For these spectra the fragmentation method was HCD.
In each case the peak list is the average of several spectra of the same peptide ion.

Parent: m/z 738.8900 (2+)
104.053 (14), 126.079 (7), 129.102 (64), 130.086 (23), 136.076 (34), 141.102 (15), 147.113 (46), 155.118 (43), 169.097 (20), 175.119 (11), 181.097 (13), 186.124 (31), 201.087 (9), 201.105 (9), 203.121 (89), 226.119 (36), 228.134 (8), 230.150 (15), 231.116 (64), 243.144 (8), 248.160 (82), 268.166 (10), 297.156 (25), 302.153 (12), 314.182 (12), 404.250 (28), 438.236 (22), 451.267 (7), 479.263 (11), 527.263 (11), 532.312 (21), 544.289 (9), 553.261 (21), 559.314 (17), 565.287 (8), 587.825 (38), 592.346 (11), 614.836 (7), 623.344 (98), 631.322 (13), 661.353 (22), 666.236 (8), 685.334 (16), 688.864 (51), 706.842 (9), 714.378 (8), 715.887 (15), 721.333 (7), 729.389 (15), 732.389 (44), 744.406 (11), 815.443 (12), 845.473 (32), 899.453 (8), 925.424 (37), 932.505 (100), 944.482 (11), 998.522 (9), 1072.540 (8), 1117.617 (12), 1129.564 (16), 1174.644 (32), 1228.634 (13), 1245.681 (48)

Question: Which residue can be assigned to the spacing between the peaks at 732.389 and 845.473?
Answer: The match is leucine or isoleucine (L/I): gap 113.084, residue mass 113.084.

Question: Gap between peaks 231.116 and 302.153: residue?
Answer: Between the peaks lies a gap of 71.037, matching alanine (A), for which the residue mass is 71.037.

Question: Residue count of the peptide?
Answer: It contains 14 residues.

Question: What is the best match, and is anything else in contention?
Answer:
1. VMAGK[+58.0055]SLAEQGVTK 0.99

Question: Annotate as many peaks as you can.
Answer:
104.053,imm(M)
129.102,y1-H2O+
130.086,y1-NH3+
147.113,y1+
201.087,internal AE
203.121,a2+
230.150,y2-H2O+
231.116,b2+
248.160,y2+
302.153,b3+
404.250,y4+
527.263,b5-H2O+
532.312,y5+
614.836,y12-H2O++
661.353,y6+
714.378,y7-H2O+
732.389,y7+
845.473,y8+
932.505,y9+

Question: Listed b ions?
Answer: b2 and b3.

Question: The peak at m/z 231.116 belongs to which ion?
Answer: The ion b2+ accounts for m/z 231.116: the first 2 residues (VM), charge 1+.

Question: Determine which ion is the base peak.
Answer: m/z 932.505 is identified as y9+, representing the last 9 residues (SLAEQGVTK), charge 1+.